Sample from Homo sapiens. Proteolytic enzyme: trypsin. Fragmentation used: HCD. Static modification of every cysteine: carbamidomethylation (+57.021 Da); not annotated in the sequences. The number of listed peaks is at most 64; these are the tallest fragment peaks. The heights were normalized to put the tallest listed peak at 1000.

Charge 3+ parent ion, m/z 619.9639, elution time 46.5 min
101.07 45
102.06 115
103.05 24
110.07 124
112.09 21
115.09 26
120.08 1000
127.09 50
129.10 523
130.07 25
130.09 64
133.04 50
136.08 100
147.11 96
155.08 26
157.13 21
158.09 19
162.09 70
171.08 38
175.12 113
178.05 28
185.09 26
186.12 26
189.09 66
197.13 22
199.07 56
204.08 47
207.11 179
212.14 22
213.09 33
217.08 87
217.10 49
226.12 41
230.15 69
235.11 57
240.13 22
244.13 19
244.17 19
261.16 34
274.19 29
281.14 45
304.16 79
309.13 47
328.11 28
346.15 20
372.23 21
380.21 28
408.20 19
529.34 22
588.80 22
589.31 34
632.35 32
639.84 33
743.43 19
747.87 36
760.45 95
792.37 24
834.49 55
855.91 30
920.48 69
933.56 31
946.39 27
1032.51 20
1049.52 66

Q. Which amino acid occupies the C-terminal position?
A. That is lysine (K).

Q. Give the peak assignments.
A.
147.11: y1+ +K
261.16: y2+ +N
760.45: y6+
920.48: y7+ +C
1049.52: y8+ +E
589.31: y9++ +K
639.84: y10++ +T
747.87: y12++ +SE
855.91: y14++ +SE
235.11: b2+ +FS
129.10: y1-H2O+
130.09: y1-NH3+
244.13: y2-NH3+
743.43: y6-NH3+
217.10: b2-H2O+
207.11: a2+
189.09: int. SE-CO
199.07: int. SE-H2O
212.14: int. TK-H2O
217.08: int. SE
230.15: int. TK
102.06: imm E
112.09: imm R-NH3
120.08: imm F
133.04: imm C(cam)

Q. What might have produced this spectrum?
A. FSESETKECPFRVNK
ID confidence: almost certain